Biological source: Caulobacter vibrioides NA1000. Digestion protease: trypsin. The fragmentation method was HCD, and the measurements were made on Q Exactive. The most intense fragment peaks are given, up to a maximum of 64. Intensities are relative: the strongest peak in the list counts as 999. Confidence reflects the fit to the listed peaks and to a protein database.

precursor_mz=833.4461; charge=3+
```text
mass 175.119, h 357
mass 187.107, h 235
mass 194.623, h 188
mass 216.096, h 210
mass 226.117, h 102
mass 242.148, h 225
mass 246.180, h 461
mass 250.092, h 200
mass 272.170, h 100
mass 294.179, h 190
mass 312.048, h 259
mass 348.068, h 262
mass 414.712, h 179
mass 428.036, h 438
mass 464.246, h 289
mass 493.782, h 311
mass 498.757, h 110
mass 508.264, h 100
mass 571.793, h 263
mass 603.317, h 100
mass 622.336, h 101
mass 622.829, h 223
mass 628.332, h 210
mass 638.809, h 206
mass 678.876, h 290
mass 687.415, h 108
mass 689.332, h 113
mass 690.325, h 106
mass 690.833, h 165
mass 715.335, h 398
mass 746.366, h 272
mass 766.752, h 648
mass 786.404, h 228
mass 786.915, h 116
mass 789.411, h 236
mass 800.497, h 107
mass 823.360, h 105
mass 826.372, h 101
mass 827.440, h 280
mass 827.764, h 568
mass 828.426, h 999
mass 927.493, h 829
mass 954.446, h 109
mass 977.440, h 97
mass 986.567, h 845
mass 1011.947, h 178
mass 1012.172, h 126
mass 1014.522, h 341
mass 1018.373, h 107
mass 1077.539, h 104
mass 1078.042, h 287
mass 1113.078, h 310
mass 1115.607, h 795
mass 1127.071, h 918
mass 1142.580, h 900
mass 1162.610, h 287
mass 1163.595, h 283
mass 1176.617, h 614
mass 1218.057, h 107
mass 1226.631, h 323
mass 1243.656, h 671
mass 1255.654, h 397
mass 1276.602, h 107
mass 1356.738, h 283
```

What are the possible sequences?
1. AEQRTELVSQLQEGEIREGVVK: 0.99

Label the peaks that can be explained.
y2: 246.180
y6: 687.415
y7: 800.497
y9: 986.567
y9^2: 493.782
y10: 1115.607
y11: 1243.656
y11^2: 622.336
y12: 1356.738
y12^2: 678.876
y20^3: 766.752
b6: 715.335
b7: 828.426
b7^2: 414.712
b8: 927.493
b8^2: 464.246
b9: 1014.522
b10: 1142.580
b10^2: 571.793
b11: 1255.654
b11^2: 628.332
b19^2: 1077.539
b20^2: 1127.071
b21^2: 1176.617
y11-17: 1226.631
b9-18^2: 498.757
parent-18^3: 827.440
parent-17^3: 827.764
internal VS: 187.107
internal SQ: 216.096
internal QL: 242.148